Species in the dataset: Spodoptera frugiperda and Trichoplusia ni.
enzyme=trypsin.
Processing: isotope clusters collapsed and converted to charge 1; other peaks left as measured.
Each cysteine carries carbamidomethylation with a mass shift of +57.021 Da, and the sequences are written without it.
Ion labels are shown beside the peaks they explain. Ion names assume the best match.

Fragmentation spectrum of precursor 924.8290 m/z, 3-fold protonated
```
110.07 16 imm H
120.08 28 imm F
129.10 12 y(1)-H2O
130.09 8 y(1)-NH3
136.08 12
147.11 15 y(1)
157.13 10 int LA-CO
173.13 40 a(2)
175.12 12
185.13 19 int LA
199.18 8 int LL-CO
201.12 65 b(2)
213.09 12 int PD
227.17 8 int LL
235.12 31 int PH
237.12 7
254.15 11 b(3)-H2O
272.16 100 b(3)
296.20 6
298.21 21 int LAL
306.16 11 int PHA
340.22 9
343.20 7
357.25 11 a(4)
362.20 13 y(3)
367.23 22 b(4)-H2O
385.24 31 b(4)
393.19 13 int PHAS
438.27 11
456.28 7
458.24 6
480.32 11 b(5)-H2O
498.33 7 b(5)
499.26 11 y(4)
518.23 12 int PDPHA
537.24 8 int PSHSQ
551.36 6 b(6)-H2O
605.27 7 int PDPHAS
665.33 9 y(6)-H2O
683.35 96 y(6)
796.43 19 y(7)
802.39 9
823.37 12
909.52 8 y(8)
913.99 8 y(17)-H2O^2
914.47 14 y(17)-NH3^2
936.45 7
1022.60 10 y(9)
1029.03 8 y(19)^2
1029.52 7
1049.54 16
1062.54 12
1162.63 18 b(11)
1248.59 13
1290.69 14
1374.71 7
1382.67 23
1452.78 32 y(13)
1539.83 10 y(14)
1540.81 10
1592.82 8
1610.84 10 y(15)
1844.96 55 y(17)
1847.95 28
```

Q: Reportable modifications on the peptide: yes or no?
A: No, there is none to report.

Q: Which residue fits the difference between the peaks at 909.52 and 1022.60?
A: It works out to 113.08, which fits leucine or isoleucine (L/I) (residue mass 113.08).

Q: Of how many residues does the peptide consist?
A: The peptide has 26 residues.

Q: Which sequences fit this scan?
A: SLALLAFPDPHASPFADLLLPSHSQK (confidence 0.99)

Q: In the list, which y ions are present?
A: y1, y3, y4, y6, y7, y8, y9, y13, y14, y15, y17 and y19.

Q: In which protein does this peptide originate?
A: Glucose-induced degradation protein 8-A homolog isoform X1 (LOC118282393, A0A9R0DL86, Spodoptera frugiperda), residues 150 to 175 (not unique: other genes encoding it, 2).